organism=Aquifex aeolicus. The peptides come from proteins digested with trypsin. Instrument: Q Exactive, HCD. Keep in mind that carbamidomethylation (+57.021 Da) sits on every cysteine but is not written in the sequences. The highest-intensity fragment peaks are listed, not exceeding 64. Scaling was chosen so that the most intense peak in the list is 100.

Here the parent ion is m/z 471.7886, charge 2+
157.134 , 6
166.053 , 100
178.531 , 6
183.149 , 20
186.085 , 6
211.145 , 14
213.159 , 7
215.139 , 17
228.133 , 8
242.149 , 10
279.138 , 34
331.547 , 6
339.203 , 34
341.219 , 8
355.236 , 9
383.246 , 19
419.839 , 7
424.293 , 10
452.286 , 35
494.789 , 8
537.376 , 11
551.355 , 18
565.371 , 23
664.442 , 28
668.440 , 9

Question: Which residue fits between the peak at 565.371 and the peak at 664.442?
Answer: It works out to 99.071, which fits valine (V) (residue mass 99.068).

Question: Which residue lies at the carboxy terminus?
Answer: Residue: methionine (M).

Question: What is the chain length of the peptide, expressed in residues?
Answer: Residues: 8.

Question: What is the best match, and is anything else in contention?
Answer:
- LPIQLVLM[Oxidation] (prob. 99%)

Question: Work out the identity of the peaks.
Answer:
m/z 166.053: y1
m/z 183.149: a2
m/z 211.145: b2
m/z 213.159: internal-LV
m/z 215.139: y2-CH4SO
m/z 242.149: internal-IQ
m/z 279.138: y2
m/z 339.203: internal-PIQ
m/z 341.219: internal-QLV
m/z 355.236: internal-IQL
m/z 424.293: a4
m/z 452.286: b4
m/z 537.376: a5
m/z 551.355: internal-PIQLV
m/z 565.371: b5
m/z 664.442: b6

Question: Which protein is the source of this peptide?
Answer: Ferredoxin oxidoreductase (ENJ61_06580, A0A7C5Q589), residues 125 to 132.

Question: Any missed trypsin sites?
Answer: It has none.

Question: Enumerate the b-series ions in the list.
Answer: b2, b4, b5 and b6.